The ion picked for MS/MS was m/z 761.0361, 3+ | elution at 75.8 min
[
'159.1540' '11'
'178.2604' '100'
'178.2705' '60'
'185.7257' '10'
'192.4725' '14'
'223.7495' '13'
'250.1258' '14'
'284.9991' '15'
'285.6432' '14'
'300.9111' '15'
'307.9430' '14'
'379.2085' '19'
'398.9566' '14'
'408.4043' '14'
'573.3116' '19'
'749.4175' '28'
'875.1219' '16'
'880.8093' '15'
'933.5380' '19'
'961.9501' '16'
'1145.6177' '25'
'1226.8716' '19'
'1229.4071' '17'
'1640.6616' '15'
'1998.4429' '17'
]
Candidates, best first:
* AAHVFFTDSC[+57.0215]PDALFNELVK	60%
* something else	40%
Labelled peaks: 749.42 y6 | 1145.62 y10 | 573.31 y10 2+ | 933.54 y8 | 379.21 b4

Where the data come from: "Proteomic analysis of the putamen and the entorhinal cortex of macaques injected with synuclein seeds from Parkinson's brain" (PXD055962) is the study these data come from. Recorded for this sample: organism: Papio (baboon). Proteolysis: trypsin. Acquired on Orbitrap Fusion Lumos with HCD.